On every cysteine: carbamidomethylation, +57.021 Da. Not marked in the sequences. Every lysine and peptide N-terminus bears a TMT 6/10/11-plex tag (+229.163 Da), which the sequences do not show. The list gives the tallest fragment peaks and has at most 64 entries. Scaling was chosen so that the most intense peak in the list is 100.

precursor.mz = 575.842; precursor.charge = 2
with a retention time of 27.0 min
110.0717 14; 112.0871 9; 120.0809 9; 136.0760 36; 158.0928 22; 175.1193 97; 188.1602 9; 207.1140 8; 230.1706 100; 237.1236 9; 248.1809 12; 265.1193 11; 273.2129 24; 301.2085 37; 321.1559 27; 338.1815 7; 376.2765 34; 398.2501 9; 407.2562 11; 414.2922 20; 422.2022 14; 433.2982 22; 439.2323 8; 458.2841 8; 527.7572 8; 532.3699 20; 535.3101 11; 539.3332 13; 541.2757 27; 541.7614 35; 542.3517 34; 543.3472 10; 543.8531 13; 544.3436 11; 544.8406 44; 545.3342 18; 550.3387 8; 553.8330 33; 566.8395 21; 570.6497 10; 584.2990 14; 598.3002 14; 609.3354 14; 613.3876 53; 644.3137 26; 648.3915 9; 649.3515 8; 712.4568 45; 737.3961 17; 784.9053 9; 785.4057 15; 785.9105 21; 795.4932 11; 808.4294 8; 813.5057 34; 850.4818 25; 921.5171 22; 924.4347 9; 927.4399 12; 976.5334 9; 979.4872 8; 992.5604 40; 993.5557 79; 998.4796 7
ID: ALQAVTYR
Confidence in the match: 99%
Formula: C49[13C]4H88N13[15N]O14
Backbone bonds with an ion: 7 of 7
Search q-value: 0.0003
Measured neutral mass: 1149.669 Da
Annotation: 112.0871 [immonium R-NH3]; 136.0760 [immonium Y]; 158.0928 [y(1)-NH3]; 175.1193 [y(1)]; 230.1706 [tag ion]; 273.2129 [a(1)]; 301.2085 [b(1)]; 321.1559 [y(2)-NH3]; 338.1815 [y(2)]; 414.2922 [b(2)]; 422.2022 [y(3)-NH3]; 439.2323 [y(3)]; 542.3517 [b(3)]; 566.8395 [p-H2O^2]; 609.3354 [y(5)]; 613.3876 [b(4)]; 712.4568 [b(5)]; 737.3961 [y(6)]; 795.4932 [b(6)-H2O]; 813.5057 [b(6)]; 850.4818 [y(7)]

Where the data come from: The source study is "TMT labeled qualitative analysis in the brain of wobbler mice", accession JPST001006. Sampled organism(s): Mus musculus. Recorded for this sample: material: brain; tmt mix: wobbler and wild type; fraction: 12. The sample was digested using trypsin. The mass spectrometer used for acquisition was Q Exactive.